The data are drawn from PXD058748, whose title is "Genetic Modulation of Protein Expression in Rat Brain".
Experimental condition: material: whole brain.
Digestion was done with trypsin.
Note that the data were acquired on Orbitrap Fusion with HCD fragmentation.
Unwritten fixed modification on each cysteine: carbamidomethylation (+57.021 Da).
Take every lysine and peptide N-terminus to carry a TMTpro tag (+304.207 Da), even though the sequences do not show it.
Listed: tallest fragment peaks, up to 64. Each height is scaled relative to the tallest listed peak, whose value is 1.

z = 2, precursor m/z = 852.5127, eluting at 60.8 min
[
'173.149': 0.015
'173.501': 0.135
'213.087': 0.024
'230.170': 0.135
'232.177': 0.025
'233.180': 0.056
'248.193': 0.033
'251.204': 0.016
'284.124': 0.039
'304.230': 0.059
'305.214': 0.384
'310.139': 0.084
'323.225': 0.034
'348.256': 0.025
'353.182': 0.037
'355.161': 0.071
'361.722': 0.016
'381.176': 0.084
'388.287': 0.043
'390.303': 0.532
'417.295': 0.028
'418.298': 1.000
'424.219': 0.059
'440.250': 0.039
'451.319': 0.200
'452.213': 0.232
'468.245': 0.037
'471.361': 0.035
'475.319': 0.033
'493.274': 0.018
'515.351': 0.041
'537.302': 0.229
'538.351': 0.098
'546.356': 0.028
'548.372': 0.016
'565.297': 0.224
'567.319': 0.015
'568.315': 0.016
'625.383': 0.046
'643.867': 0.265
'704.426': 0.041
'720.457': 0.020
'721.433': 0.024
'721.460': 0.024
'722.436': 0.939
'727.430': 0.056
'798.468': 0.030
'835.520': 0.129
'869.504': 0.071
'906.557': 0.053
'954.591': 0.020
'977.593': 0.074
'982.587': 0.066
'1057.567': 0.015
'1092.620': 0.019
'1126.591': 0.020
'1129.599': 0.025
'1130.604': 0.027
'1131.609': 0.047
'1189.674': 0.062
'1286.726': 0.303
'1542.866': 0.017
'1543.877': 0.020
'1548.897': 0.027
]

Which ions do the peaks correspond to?
int. PD 213.087
int. PDA 284.124
tag ion 305.214
int. PPD 310.139
int. PDAA 355.161
int. PPDA 381.176
a1 390.303
b1 418.298
y1 451.319
int. PPDAA 452.213
int. PDAAL 468.245
b2 515.351
y2 538.351
int. PPDAAL 565.297
y3 625.383
y10^2 643.867
y4-H2O 704.426
y4 722.436
b4 727.430
b5 798.468
y5 835.520
b6 869.504
y6 906.557
a7 954.591
y7 977.593
b7 982.587
y8 1092.620
y9 1189.674
y10 1286.726

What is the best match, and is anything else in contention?
1) LPPDAALPSSK 99%